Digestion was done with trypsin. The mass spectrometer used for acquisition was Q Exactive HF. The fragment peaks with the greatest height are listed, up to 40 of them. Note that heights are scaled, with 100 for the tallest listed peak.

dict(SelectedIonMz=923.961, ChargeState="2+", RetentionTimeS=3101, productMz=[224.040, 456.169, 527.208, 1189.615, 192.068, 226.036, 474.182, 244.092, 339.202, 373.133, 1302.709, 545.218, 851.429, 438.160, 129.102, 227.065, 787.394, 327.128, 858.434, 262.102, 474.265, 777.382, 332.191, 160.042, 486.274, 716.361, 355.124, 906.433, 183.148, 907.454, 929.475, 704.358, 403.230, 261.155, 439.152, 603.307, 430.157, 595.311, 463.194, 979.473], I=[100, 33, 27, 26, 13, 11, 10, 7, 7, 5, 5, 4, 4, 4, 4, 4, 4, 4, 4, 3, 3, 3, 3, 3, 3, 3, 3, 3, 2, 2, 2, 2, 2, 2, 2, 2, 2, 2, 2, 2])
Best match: [+42.0106]-SDQTALPLQFTEAAANK
Certainty: 0.99
Mods: acetylation on the N-terminus | Calculated monoisotopic mass: 1845.9109 Da | Share of listed intensity explained: 49% | Cleavages seen: 12 of 16 | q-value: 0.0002 | Stretches of unproven order: S1-Q3, P7-L8, N16-K17
Peak annotations:
b4-H2O 456.169
b5-H2O 527.208
y11 1189.615
b4 474.182
DQ internal 244.092
PLQ internal 339.202
b3 373.133
y12 1302.709
b5 545.218
y8 851.429
y1-H2O 129.102
b2-H2O 227.065
y5 474.265
y3 332.191
PLQFTE internal 716.361
b3-H2O 355.124
y7 704.358
y4 403.230
y2 261.155
y6 603.307
y11^2 595.311
y9 979.473